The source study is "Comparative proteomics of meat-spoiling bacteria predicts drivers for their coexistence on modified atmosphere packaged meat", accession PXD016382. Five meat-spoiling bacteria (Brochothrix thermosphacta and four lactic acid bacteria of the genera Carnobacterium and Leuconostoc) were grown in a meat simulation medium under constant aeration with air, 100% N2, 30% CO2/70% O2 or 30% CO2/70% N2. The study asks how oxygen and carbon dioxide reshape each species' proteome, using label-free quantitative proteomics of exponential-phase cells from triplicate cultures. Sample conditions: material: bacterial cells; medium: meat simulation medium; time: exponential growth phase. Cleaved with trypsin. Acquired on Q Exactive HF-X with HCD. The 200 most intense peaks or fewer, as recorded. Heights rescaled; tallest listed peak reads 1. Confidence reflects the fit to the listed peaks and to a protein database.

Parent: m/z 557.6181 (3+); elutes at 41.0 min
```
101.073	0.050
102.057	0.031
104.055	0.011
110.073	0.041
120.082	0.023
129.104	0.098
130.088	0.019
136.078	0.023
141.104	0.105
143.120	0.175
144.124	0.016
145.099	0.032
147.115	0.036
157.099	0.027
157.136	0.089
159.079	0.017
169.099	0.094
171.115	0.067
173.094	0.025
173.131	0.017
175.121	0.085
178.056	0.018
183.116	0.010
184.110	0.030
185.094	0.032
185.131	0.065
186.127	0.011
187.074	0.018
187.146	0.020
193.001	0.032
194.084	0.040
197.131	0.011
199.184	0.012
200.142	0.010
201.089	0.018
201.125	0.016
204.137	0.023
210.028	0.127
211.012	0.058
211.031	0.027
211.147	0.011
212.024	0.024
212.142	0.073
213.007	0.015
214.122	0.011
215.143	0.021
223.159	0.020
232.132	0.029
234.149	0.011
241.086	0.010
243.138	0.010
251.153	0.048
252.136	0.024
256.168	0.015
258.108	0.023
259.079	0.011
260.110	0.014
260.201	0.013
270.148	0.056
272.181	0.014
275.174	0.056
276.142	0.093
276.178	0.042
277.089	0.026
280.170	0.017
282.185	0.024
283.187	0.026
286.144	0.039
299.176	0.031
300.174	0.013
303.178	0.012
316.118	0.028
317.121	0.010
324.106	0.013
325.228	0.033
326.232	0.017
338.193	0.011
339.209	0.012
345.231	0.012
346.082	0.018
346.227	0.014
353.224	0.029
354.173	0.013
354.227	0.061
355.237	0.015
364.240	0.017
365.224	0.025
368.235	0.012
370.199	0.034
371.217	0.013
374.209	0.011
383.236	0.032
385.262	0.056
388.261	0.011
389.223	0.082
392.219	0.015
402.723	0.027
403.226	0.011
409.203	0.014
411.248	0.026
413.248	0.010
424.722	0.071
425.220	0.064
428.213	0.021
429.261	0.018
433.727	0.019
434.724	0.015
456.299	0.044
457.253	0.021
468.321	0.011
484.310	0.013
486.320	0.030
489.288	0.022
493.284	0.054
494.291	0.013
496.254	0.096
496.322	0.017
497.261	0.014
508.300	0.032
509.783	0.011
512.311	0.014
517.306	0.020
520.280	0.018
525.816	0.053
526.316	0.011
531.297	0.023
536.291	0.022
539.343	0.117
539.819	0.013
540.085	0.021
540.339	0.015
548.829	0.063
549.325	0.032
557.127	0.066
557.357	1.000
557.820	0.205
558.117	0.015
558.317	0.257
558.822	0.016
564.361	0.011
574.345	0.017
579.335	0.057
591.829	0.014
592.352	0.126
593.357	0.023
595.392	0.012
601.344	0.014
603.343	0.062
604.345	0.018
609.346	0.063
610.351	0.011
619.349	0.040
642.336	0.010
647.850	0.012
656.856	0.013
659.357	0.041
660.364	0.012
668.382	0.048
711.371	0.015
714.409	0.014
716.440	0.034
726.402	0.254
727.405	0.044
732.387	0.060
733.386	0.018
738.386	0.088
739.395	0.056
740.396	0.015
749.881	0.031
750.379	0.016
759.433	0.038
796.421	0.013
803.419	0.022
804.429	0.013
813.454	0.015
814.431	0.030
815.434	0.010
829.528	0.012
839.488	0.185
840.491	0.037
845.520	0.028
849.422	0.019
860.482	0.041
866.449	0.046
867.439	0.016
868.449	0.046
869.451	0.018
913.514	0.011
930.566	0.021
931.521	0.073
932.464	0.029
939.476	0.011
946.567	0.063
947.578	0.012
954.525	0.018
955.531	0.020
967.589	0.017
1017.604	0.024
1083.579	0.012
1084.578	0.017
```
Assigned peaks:
b5	592.352
y1	175.121
y6	732.387
y3	385.262
b4	493.284
y6-CH4SO	668.382
b2	251.153
y4	456.299
immonium H	110.073
b6++	370.199
immonium E	102.057
y8	932.464
b5 13C	593.357
p-CH4SO+++	536.291
y7	803.419
a2	223.159
y6 13C	733.386
b5-H2O	574.345
b3	364.240
b7++	434.724
b3-H2O	346.227
y7 13C	804.429
b4 13C	494.291
y3-NH3	368.235
a5	564.361
b8	939.476
immonium M	104.055
Ranked matches:
* HLIEVM(ox)EAEM(ox)APIR (fairly confident)
Formula: C71H119N19O23S2; Error: +9.4 ppm; Bond coverage: 10 of 13; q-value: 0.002; Source protein: Tryptophan--tRNA ligase (trpS, A0AB35G172); Species: Leuconostoc gelidum; Stretches of unproven order: H1-L2, E9-M10, P12-I13
Probably co-isolated: ALATGDEIVVK [z=2] - y1 147.115, b2 185.131, b3 256.168, y7 759.433, y8 860.482, y9 931.521